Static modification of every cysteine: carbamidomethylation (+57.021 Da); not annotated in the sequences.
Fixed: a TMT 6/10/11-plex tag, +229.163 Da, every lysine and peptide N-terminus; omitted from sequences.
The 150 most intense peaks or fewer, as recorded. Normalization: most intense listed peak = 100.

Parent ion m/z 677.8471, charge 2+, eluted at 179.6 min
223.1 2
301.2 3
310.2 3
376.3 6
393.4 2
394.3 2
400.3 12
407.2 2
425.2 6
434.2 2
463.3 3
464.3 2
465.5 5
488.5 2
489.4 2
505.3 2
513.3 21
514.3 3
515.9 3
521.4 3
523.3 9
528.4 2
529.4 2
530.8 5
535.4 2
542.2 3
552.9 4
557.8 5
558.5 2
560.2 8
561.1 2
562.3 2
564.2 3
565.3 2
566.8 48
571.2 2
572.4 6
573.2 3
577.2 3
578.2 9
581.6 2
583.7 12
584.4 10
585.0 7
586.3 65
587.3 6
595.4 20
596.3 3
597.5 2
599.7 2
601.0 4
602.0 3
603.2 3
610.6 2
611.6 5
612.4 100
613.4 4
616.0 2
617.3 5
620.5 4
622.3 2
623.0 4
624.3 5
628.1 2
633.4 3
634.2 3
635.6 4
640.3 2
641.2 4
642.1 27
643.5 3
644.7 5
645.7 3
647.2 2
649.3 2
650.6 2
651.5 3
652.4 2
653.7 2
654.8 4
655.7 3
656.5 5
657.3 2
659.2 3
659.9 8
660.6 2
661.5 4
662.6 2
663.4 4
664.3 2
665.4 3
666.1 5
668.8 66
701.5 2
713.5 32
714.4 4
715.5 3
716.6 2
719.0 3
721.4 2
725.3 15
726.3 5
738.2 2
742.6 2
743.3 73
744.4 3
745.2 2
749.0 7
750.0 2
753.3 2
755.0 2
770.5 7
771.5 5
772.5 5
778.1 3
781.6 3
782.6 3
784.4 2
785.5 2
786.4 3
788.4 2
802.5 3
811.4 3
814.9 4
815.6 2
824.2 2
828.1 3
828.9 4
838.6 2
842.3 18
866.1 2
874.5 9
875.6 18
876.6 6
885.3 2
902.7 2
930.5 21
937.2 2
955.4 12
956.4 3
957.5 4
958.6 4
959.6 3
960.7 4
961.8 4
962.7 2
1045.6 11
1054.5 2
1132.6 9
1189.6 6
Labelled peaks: 223.1 (y2) | 301.2 (b1) | 310.2 (y3) | 400.3 (b2) | 425.2 (y4) | 513.3 (b3) | 514.3 (b3 iso1) | 584.4 (a4) | 595.4 (b4-NH3) | 596.3 (b4-NH3 iso1) | 612.4 (b4) | 613.4 (b4 iso1) | 642.1 (y6) | 668.8 (prec-H2O++) | 713.5 (b5) | 714.4 (b5 iso1) | 725.3 (y7-H2O) | 726.3 (y7-H2O iso1) | 743.3 (y7) | 744.4 (y7 iso1) | 770.5 (b6) | 842.3 (y8) | 930.5 (b7) | 955.4 (y9) | 956.4 (y9 iso1) | 1045.6 (b8) | 1054.5 (y10) | 1132.6 (b9) | 1189.6 (b10)
Candidates, best first:
1. AVLVTGCDSGF - almost certain
Elemental formula: C56[13C]4H96N13[15N]O19S
Monoisotopic mass: 1353.6801 Da
Mass error: -0.4 ppm
Matched intensity: 49%
Backbone bonds with an ion: 10 of 10
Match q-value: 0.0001
From protein: D-beta-hydroxybutyrate dehydrogenase, mitochondrial (Bdh1, P29147)
Species: Rattus norvegicus
Termini: one end was not made by the enzyme
Order not fixed by the main ion series: none

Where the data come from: Sample origin: Rattus norvegicus. The protease used was trypsin. The measurements used Orbitrap Fusion Lumos as the mass spectrometer and CID for fragmentation. Fragments were measured at unit resolution, so match them within 0.5 m/z.